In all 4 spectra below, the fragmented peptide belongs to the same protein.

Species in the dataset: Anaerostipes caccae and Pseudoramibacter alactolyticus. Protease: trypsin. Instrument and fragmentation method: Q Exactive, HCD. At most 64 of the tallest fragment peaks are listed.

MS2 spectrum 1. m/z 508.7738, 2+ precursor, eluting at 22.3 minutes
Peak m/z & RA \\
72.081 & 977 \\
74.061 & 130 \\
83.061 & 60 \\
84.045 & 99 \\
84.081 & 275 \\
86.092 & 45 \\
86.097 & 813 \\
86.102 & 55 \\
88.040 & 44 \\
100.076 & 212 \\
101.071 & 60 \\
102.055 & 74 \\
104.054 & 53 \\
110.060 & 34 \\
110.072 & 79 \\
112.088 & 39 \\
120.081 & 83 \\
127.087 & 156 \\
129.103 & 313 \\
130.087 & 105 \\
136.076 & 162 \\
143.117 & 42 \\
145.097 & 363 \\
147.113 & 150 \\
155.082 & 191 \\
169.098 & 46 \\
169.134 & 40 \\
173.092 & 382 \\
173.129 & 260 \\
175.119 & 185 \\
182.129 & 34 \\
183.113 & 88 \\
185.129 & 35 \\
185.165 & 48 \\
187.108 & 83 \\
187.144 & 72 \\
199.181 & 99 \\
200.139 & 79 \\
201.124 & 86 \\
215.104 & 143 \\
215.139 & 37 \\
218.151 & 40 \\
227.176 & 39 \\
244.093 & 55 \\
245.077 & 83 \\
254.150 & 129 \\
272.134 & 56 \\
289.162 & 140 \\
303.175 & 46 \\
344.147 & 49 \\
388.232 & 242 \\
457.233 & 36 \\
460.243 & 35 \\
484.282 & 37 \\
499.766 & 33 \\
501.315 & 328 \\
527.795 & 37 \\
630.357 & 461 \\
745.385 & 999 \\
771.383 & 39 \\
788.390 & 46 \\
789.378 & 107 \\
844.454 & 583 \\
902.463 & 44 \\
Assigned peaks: 175.119 (y1); 289.162 (y2); 388.232 (y3); 501.315 (y4); 630.357 (y5); 745.385 (y6); 844.454 (y7); 173.092 (b2); 272.134 (y2-NH3); 155.082 (b2-H2O); 254.150 (b3-H2O); 145.097 (a2); 499.766 (p-H2O++); 173.129 (internal-TV-CO); 183.113 (internal-TV-H2O); 187.108 (internal-VD-CO); 201.124 (internal-TV); 215.104 (internal-VD); 245.077 (internal-DE); 344.147 (internal-VDE); 457.233 (internal-VDEL); 72.081 (immonium V); 74.061 (immonium T); 84.045 (immonium E-H2O); 86.097 (immonium L/I); 88.040 (immonium D); 102.055 (immonium E); 112.088 (immonium R-NH3)
Ranking: {"ATVDELVNR": "99%"}

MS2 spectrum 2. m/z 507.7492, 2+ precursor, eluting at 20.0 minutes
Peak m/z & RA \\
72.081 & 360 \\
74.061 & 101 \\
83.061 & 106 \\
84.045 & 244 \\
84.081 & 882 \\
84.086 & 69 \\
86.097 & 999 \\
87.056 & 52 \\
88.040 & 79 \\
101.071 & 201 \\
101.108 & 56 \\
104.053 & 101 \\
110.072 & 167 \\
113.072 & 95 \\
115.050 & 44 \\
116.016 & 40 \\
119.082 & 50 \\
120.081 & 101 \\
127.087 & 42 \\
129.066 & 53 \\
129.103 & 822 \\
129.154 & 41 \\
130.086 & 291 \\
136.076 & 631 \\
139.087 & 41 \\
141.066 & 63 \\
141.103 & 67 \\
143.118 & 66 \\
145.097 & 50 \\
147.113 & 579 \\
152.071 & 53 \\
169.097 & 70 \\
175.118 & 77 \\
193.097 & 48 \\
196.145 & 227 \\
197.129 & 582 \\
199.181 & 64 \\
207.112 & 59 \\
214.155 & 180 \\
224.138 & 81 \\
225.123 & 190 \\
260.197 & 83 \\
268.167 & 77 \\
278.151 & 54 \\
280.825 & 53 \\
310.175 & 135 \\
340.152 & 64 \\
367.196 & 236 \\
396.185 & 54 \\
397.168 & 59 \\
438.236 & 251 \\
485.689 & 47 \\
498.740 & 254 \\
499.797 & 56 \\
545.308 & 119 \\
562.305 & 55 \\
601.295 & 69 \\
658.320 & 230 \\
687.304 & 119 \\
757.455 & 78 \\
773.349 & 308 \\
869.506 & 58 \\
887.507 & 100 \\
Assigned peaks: 147.113 (y1); 310.175 (y2); 367.196 (y3); 438.236 (y4); 601.295 (y5); 658.320 (y6); 773.349 (y7); 129.103 (y1-H2O); 130.086 (y1-NH3); 224.138 (b2-H2O); 225.123 (b2-NH3); 340.152 (b3-NH3); 396.185 (b4-H2O); 397.168 (b4-NH3); 687.304 (b7-H2O); 101.071 (a1); 214.155 (a2); 498.740 (p-H2O++); 129.066 (internal-AG); 84.045 (immonium Q-NH3); 84.081 (immonium K-NH3); 86.097 (immonium L/I); 88.040 (immonium D); 101.108 (immonium K); 136.076 (immonium Y)
Ranking: {"QLDGYAGYK": "99%"}

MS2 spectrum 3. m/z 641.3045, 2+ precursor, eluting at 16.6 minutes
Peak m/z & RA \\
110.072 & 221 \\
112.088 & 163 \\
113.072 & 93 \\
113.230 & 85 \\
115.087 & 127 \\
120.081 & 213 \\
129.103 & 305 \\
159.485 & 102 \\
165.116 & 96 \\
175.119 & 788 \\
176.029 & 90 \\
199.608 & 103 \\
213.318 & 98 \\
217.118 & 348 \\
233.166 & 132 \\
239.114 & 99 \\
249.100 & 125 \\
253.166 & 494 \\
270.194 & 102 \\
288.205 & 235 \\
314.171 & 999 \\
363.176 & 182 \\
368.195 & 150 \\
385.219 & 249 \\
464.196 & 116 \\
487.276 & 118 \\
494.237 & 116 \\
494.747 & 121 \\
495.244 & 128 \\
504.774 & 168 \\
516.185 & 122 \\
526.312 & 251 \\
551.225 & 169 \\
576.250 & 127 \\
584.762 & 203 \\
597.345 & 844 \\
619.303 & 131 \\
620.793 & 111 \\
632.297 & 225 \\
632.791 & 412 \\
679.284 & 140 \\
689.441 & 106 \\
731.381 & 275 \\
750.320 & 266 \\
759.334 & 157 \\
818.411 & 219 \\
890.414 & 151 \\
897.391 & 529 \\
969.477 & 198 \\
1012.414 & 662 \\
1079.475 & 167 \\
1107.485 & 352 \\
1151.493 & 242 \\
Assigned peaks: 175.119 (y1); 464.196 (y3); 551.225 (y4); 679.284 (y5); 750.320 (y6); 897.391 (y7); 1012.414 (y8); 584.762 (y9++); 270.194 (b2); 385.219 (b3); 731.381 (b6); 818.411 (b7); 1107.485 (b9); 1151.493 (y9-NH3); 576.250 (y9-NH3++); 253.166 (b2-NH3); 368.195 (b3-NH3); 632.297 (p-H2O++); 632.791 (p-NH3++); 112.088 (immonium R-NH3); 120.081 (immonium F)
Ranking: {"IRDFAQSC[Carbamidomethyl]ER": "99%"}

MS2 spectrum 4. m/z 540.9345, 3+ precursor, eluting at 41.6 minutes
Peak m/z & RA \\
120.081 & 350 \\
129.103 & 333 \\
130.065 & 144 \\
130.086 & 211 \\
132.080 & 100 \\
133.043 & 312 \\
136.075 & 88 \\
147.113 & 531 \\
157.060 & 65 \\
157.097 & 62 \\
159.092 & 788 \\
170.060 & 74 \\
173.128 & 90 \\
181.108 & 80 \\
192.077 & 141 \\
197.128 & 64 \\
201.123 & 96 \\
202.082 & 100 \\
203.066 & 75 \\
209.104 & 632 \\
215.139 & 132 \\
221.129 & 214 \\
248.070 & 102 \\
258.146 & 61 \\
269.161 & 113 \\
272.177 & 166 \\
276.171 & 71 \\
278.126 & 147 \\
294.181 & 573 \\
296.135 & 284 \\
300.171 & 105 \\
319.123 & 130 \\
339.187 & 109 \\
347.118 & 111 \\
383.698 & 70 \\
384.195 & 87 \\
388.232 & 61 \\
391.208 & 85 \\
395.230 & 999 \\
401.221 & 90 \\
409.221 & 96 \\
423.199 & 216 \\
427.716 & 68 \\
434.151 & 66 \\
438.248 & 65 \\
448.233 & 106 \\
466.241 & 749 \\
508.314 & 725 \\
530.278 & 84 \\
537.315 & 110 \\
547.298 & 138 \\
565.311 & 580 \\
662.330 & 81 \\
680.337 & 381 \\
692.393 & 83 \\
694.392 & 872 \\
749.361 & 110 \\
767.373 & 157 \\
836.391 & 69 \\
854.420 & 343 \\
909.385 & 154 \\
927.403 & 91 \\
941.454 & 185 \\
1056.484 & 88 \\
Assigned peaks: 147.113 (y1); 294.181 (y2); 395.230 (y3); 508.314 (y4); 694.392 (y5); 854.420 (y6); 427.716 (y6++); 941.454 (y7); 1056.484 (y8); 209.104 (b2); 296.135 (b3); 409.221 (b4); 466.241 (b5); 565.311 (b6); 680.337 (b7); 767.373 (b8); 927.403 (b9); 129.103 (y1-H2O); 130.086 (y1-NH3); 276.171 (y2-H2O); 339.187 (y5-NH3++); 278.126 (b3-H2O); 391.208 (b4-H2O); 448.233 (b5-H2O); 547.298 (b6-H2O); 662.330 (b7-H2O); 749.361 (b8-H2O); 909.385 (b9-H2O); 181.108 (a2); 438.248 (a5); 537.315 (a6); 157.097 (internal-GV); 173.128 (internal-SL-CO); 197.128 (internal-IT-H2O); 201.123 (internal-SL); 203.066 (internal-DS); 215.139 (internal-IT); 248.070 (internal-SC[Carbamidomethyl]); 258.146 (internal-SLG); 272.177 (internal-WI-CO); 300.171 (internal-WI); 319.123 (internal-C[Carbamidomethyl]W-CO); 347.118 (internal-C[Carbamidomethyl]W); 401.221 (internal-WIT); 434.151 (internal-SC[Carbamidomethyl]W); 120.081 (immonium F); 133.043 (immonium C(cam)); 159.092 (immonium W)
Ranking: {"AHSLGVDSC[Carbamidomethyl]WITFK": "99%"}

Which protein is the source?
Nitroreductase family protein (ANACAC_00988, B0MBG7, Anaerostipes caccae).

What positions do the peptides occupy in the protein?
IRDFAQSCER (31-40), QLDGYAGYK (60-68), AHSLGVDSCWITFK (103-116), ATVDELVNR (190-198).

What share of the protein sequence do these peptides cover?
14% coverage, from 42 of 290 residues.